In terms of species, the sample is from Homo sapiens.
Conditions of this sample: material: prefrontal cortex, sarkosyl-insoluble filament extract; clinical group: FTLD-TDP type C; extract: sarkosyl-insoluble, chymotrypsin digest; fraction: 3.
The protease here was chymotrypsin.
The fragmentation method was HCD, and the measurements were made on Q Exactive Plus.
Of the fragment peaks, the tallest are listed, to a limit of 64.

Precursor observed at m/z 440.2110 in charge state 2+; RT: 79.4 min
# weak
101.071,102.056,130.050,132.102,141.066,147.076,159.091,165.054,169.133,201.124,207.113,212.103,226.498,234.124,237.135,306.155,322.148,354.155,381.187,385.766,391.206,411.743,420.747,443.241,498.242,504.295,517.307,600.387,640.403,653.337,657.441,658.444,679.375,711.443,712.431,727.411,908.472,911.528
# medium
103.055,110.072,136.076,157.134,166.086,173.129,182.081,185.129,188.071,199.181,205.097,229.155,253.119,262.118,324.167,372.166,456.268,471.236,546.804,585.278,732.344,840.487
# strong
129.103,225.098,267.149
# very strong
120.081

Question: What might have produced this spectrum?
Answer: FFSHVGW
Probability: 99%
Alternative assignments: none close

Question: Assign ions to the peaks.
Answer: 110.07 (imm(H)), 120.08 (imm(F)), 159.09 (imm(W)), 205.10 (y1), 262.12 (y2), 267.15 (a2), 306.16 (int SHV-H2O), 324.17 (int SHV), 354.16 (int FSH-H2O), 372.17 (int FSH), 381.19 (int SHVG), 471.24 (int FSHV), 498.24 (y4), 585.28 (y5), 732.34 (y6)

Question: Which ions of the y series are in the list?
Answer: y1, y2, y4, y5 and y6.

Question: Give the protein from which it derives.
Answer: Stearoyl-CoA desaturase (SCD, O00767), residues 178 to 184.

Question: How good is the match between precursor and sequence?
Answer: Theoretical m/z 440.2110; mass error -0.1 ppm.